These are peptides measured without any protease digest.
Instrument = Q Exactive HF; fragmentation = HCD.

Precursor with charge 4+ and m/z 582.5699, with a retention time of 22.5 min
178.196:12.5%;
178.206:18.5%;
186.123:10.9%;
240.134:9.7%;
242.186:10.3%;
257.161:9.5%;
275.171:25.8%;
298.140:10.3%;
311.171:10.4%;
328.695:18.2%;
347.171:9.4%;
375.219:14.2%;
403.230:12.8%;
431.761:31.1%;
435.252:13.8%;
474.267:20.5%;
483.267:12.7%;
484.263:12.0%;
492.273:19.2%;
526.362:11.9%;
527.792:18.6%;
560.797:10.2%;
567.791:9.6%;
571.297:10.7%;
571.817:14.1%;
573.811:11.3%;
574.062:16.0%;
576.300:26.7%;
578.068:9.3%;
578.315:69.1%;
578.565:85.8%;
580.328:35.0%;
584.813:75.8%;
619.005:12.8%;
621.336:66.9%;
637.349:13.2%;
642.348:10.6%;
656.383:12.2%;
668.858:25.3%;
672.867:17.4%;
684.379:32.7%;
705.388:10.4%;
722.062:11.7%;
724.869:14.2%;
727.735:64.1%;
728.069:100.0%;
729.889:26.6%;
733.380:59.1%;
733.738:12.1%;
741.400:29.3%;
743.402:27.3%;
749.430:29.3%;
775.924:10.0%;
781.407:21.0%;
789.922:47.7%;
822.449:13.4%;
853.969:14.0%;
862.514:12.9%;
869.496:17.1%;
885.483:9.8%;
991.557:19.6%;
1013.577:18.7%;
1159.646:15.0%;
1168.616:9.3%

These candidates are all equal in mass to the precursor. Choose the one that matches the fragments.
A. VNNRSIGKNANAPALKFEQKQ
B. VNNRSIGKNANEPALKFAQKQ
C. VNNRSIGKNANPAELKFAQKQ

The answer is C.

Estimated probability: 99%
Peak identities: 186.123 is a2, 242.186 is internal-LK, 257.161 is y2-H2O, 275.171 is y2, 298.140 is internal-PAE, 311.171 is y5²⁺, 347.171 is internal-FAQ, 375.219 is y6²⁺, 403.230 is y3, 431.761 is y7²⁺, 435.252 is b8²⁺, 474.267 is y4, 483.267 is b9-H2O²⁺, 484.263 is b4, 492.273 is b9²⁺, 527.792 is b10²⁺, 571.297 is b5, 571.817 is y10-NH3²⁺, 576.300 is b11-NH3²⁺, 578.068 is parent-H2O⁴⁺, 578.315 is parent-NH3⁴⁺, 578.565 is parent-NH3⁴⁺ isotope, 580.328 is y10²⁺, 584.813 is b11²⁺, 621.336 is y5, 637.349 is y11²⁺, 642.348 is b18³⁺, 656.383 is a6, 668.858 is b13²⁺, 672.867 is y12²⁺, 684.379 is b6, 705.388 is y19³⁺, 724.869 is b14-NH3²⁺, 727.735 is b20³⁺, 728.069 is b20³⁺ isotope, 729.889 is y13²⁺, 733.380 is b14²⁺, 741.400 is b7, 743.402 is y20³⁺, 749.430 is y6, 781.407 is b15-NH3²⁺, 789.922 is b15²⁺, 822.449 is y15²⁺, 853.969 is b16²⁺, 862.514 is y7, 869.496 is b8, 991.557 is y8, 1159.646 is y10, 1168.616 is b11